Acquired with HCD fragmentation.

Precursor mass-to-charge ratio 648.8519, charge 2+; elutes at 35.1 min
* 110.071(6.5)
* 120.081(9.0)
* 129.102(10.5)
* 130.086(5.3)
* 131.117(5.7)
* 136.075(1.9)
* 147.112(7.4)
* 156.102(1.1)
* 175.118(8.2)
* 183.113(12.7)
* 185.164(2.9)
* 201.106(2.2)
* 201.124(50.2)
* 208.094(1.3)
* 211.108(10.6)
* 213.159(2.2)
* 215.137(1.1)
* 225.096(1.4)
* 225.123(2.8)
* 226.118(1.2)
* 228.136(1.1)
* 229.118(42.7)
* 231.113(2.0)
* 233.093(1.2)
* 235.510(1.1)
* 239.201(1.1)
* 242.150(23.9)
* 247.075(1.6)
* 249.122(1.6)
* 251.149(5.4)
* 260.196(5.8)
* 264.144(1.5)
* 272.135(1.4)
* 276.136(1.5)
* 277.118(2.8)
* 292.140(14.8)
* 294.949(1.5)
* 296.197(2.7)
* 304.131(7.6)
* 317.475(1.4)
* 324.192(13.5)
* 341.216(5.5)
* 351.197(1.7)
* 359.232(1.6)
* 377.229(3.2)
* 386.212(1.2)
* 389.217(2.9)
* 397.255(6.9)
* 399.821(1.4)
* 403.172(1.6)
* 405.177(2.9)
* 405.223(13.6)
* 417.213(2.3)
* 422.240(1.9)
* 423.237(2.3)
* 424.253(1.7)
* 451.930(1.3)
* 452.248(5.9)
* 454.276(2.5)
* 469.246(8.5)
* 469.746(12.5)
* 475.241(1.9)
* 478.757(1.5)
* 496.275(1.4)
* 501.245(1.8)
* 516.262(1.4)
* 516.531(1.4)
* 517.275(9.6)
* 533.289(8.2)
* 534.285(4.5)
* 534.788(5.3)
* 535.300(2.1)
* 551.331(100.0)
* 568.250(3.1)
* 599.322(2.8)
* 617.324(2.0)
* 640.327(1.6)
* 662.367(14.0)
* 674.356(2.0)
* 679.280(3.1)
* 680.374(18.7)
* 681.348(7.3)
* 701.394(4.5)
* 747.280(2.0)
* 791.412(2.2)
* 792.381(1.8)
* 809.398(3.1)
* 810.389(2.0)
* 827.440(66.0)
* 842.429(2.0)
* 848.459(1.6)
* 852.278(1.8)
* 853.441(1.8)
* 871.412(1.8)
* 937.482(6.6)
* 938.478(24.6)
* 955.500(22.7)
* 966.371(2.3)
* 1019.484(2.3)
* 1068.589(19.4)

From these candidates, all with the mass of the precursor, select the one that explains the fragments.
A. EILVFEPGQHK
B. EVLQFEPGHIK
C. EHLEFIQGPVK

Which one? B, EVLQFEPGHIK. Counting the matched b and y ions gives 3 for A, 12 for B and 1 for C.

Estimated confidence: 99%
Ions assigned: immonium H = 110.071; immonium F = 120.081; y1-H2O = 129.102; y1-NH3 = 130.086; y1 = 147.112; internal VL-CO = 185.164; a2 = 201.124; b2-H2O = 211.108; internal VL = 213.159; b2 = 229.118; internal LQ = 242.150; internal FE-CO = 249.122; internal HI = 251.149; y2 = 260.196; internal QF = 276.136; internal FE = 277.118; internal PGH = 292.140; b3-H2O = 324.192; internal VLQ = 341.216; internal LQF = 389.217; y3 = 397.255; internal QFE = 405.177; y7-H2O²⁺ = 405.223; b4-H2O = 452.248; y4 = 454.276; y8-H2O²⁺ = 469.246; y8-NH3²⁺ = 469.746; y9²⁺ = 534.788; y5 = 551.331; b5-H2O = 599.322; b5 = 617.324; precursor-NH3²⁺ = 640.327; y6-H2O = 662.367; y6 = 680.374; y7 = 827.440; y8-H2O = 937.482; y8-NH3 = 938.478; y8 = 955.500; b9-H2O = 1019.484; y9 = 1068.589